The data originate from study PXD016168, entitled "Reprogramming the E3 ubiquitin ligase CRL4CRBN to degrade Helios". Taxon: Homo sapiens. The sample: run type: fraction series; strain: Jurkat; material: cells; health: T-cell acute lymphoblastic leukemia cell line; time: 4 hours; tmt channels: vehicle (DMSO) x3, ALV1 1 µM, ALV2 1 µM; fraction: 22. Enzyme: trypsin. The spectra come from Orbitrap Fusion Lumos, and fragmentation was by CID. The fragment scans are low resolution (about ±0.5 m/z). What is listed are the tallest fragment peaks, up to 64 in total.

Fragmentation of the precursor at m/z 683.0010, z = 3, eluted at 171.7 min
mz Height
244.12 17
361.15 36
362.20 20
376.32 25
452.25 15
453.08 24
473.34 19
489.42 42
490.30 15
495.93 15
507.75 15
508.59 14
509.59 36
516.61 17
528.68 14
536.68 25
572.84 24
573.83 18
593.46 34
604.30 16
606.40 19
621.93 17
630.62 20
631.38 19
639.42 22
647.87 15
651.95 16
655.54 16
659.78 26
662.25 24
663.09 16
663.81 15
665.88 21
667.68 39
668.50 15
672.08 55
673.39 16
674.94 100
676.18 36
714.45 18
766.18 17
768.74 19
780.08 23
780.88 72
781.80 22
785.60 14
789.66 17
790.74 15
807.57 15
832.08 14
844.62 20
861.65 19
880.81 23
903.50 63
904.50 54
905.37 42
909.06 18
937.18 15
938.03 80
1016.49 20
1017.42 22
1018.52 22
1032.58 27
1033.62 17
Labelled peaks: y2+ at 361.15, y3+ at 489.42, y7++ at 516.61, y10++ at 663.81, y12++ at 785.60, b3+ at 593.46, b7+ at 1016.49, b9++ at 630.62, b11++ at 780.08, b13++ at 937.18, y8++ or b8++ at 572.84, y6+ or b6+ at 903.50, y3+ isotope at 490.30
Candidates:
1) [+229.1629]-M[+15.9949]TDQE[-18.0106]AIQDLWQWR: toss-up, 45%
2) [+229.1629]-M[+15.9949]TD[-18.0106]QEAIQDLWQWR: long shot, 25%
3) [+229.1629]-M[+15.9949]T[-18.0106]DQEAIQDLWQWR: long shot, 15%
Species: Homo sapiens | Neutral mass: 2045.981 Da